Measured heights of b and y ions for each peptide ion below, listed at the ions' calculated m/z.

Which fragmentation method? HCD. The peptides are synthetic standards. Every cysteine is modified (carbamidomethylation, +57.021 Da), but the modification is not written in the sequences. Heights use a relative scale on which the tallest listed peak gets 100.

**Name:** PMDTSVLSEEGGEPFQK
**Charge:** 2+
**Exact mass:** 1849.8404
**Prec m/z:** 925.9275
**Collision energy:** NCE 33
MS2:
147.113 Th, 32 = y1
229.101 Th, 23 = b2
275.171 Th, 19 = y2
344.127 Th, 53 = b3
445.175 Th, 25 = b4
519.293 Th, 100 = y4
532.207 Th, 18 = b5
762.378 Th, 23 = y7
891.421 Th, 13 = y8
1107.495 Th, 55 = y10
1220.579 Th, 48 = y11
1622.754 Th, 13 = y15
$$$$

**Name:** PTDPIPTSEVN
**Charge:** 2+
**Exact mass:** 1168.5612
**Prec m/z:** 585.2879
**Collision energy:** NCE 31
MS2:
133.061 Th, 100 = y1
199.108 Th, 24 = b2
232.129 Th, 25 = y2
314.135 Th, 53 = b3
361.172 Th, 2 = y3
411.187 Th, 38 = b4
448.204 Th, 5 = y4
524.271 Th, 62 = b5
549.251 Th, 1 = y5
621.324 Th, 1 = b6
646.304 Th, 32 = y6
809.404 Th, 5 = b8
938.447 Th, 5 = b9
1037.515 Th, 1 = b10
$$$$

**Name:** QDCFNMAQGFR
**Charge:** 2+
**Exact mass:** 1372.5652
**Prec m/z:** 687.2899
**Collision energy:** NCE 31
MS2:
175.119 Th, 77 = y1
244.093 Th, 55 = b2
289.656 Th, 1 = y5++
322.187 Th, 12 = y2
379.209 Th, 65 = y3
404.123 Th, 25 = b3
412.198 Th, 5 = y7++
507.267 Th, 49 = y4
551.192 Th, 1 = b4
565.747 Th, 1 = y9++
578.305 Th, 100 = y5
709.345 Th, 65 = y6
823.388 Th, 93 = y7
867.312 Th, 1 = b7
970.456 Th, 52 = y8
995.371 Th, 1 = b8
1052.392 Th, 1 = b9
1199.461 Th, 1 = b10
1245.514 Th, 12 = y10
$$$$

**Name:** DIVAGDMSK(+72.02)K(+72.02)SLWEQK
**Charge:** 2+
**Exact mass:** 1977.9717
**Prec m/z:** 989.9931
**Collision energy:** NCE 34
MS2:
147.113 Th, 13 = y1
229.118 Th, 100 = b2
275.171 Th, 21 = y2
328.187 Th, 41 = b3
399.224 Th, 7 = b4
404.214 Th, 18 = y3
456.245 Th, 2 = b5
571.272 Th, 6 = b6
590.293 Th, 46 = y4
639.340 Th, 1 = y9++
702.313 Th, 1 = b7
703.377 Th, 18 = y5
790.409 Th, 43 = y6
990.525 Th, 27 = y7
1190.642 Th, 14 = y8
1277.674 Th, 23 = y9
1408.714 Th, 8 = y10
1523.741 Th, 4 = y11
1580.762 Th, 14 = y12
1651.800 Th, 9 = y13
1750.868 Th, 1 = y14
$$$$

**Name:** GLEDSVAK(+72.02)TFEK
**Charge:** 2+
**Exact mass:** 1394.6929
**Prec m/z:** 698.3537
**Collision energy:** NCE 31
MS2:
147.113 Th, 25 = y1
171.113 Th, 89 = b2
276.155 Th, 19 = y2
300.155 Th, 11 = b3
415.182 Th, 7 = b4
423.224 Th, 27 = y3
447.750 Th, 1 = y7++
487.245 Th, 1 = b9++
491.266 Th, 1 = y8++
502.214 Th, 12 = b5
524.271 Th, 57 = y4
601.283 Th, 4 = b6
672.320 Th, 3 = b7
724.388 Th, 45 = y5
795.425 Th, 100 = y6
872.436 Th, 1 = b8
894.493 Th, 30 = y7
973.484 Th, 1 = b9
981.525 Th, 37 = y8
1096.552 Th, 49 = y9
1225.595 Th, 29 = y10
$$$$